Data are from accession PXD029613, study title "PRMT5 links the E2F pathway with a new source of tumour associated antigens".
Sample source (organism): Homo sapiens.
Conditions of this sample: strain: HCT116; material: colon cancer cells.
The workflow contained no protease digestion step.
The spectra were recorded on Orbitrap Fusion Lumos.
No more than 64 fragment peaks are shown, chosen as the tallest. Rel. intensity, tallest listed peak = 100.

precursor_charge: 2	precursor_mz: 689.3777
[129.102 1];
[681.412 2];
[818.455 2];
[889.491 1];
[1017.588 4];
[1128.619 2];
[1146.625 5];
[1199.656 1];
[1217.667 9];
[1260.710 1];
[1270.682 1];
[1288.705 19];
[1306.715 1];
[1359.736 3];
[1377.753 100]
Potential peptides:
  REKEFKAKEAAA (confidence 0.99)
Mods: none | Elemental formula: C60H100N18O19 | Calculated mass: 1376.7412 Da | Precursor mass error: -0.3 ppm | Share of listed intensity explained: 95% | Bonds covered: 6 of 11 | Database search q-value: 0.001 | Protein match: V-type proton ATPase subunit G 1 (ATP6V1G1, O75348) | Protein positions: 51-62
Fragment assignments:
ion	m/z
b6+	818.455
b7+	889.491
b8+	1017.588
b9-H2O+	1128.619
b9+	1146.625
b10-H2O+	1199.656
b10+	1217.667
a11+	1260.710
b11+	1288.705
prec+	1377.753